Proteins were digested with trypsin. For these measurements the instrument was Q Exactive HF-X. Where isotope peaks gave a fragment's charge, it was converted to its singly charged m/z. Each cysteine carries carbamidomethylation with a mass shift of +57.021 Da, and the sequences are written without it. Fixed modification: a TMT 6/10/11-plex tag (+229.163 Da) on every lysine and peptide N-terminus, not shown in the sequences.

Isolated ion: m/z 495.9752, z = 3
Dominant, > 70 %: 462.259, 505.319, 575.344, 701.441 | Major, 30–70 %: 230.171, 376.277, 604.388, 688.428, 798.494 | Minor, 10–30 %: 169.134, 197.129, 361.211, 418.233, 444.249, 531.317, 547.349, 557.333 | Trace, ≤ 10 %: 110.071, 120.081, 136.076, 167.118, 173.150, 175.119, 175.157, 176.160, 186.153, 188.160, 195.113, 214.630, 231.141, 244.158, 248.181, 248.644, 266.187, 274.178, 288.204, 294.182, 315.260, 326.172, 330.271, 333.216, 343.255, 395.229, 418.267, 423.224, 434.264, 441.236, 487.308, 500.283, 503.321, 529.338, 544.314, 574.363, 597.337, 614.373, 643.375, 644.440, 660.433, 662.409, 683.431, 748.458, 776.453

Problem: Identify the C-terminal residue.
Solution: Lysine, i.e. K.

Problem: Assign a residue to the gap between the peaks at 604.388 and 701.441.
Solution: The peaks are 97.053 apart, matching proline (P) with residue mass 97.053.

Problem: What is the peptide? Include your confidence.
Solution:
1. MTILPPVEK: 99%

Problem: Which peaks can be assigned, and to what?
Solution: 376.277 y1 | 505.319 y2 | 604.388 y3 | 701.441 y4 | 798.494 y5 | 361.211 b1 | 462.259 b2 | 575.344 b3 | 688.428 b4 | 487.308 y2-H2O | 244.158 y2-H2O(2+) | 294.182 y3-NH3(2+) | 683.431 y4-H2O | 444.249 b2-H2O | 557.333 b3-H2O | 333.216 a1 | 434.264 a2 | 547.349 a3 | 660.433 a4 | 167.118 internal PP-CO | 169.134 internal PV-CO | 195.113 internal PP | 197.129 internal PV | 326.172 internal PVE | 423.224 internal PPVE | 230.171 whole tag

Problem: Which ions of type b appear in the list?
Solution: b1, b2, b3 and b4.

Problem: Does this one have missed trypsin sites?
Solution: There are none.

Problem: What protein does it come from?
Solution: Alanine aminotransferase 2 (GPT2, Q8TD30), residues 495 to 503.

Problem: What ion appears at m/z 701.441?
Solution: The ion y4 accounts for m/z 701.441: the last 4 residues (PVEK), charge 1+.